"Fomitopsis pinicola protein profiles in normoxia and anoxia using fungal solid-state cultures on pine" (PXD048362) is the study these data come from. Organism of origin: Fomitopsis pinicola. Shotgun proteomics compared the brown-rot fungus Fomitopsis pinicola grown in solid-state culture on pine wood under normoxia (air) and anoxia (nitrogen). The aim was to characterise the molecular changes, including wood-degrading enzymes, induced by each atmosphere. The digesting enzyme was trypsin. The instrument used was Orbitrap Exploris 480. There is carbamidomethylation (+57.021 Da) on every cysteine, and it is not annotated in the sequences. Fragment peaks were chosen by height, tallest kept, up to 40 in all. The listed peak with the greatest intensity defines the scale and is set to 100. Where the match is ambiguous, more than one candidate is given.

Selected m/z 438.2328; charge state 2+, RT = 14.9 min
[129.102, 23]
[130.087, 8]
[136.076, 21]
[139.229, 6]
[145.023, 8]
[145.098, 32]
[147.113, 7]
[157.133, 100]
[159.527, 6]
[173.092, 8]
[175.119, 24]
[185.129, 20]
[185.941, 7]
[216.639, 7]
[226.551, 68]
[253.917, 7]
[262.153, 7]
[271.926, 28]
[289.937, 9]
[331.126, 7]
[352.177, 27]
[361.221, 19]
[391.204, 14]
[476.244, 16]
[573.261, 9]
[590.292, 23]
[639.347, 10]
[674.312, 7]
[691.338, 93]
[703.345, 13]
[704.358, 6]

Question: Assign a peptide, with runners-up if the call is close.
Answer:
1. AITNDVSR, 0.99

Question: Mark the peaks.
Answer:
157.133	a2
175.119	y1
185.129	b2
262.153	y2
331.126	TND internal
361.221	y3
476.244	y4
573.261	y5-NH3
590.292	y5
674.312	y6-NH3
691.338	y6

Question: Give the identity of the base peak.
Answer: The ion a2 accounts for m/z 157.133: the first 2 residues (AI), charge 1+, minus CO.